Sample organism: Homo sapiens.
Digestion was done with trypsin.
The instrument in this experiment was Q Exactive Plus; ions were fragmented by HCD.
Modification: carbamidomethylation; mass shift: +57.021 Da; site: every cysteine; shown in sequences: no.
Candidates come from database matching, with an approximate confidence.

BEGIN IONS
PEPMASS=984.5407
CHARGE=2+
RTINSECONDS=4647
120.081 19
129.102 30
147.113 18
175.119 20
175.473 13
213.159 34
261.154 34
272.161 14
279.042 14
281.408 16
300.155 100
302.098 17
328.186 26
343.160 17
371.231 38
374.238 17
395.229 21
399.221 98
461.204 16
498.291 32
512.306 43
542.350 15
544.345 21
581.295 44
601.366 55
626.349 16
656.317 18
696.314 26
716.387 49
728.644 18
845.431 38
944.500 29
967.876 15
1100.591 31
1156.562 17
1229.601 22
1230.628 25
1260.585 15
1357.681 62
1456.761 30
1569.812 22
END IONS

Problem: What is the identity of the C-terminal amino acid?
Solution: Residue: lysine (K).

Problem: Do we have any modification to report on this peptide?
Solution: Yes. Modification entry: deamidation on N14.

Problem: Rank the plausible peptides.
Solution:
1. ADLVIVGAEGVVEN[Deamidated]GGIINK 0.99

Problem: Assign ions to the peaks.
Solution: [(147.113, "y1+"), (261.154, "y2+"), (374.238, "y3+"), (544.345, "y5+"), (601.366, "y6+"), (716.387, "y7+"), (845.431, "y8+"), (944.500, "y9+"), (1100.591, "y11+"), (1357.681, "y14+"), (1456.761, "y15+"), (300.155, "b3+"), (399.221, "b4+"), (512.306, "b5+"), (129.102, "y1-H2O+"), (272.161, "a3+"), (213.159, "internal LV"), (302.098, "internal EN[Deamidated]G"), (328.186, "internal DLV"), (343.160, "internal N[Deamidated]GGI")]

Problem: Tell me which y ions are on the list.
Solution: y1, y2, y3, y5, y6, y7, y8, y9, y11, y14 and y15.

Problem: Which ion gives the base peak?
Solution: m/z 300.155 is due to b3+, that is, the first 3 residues (ADL), charge 1+.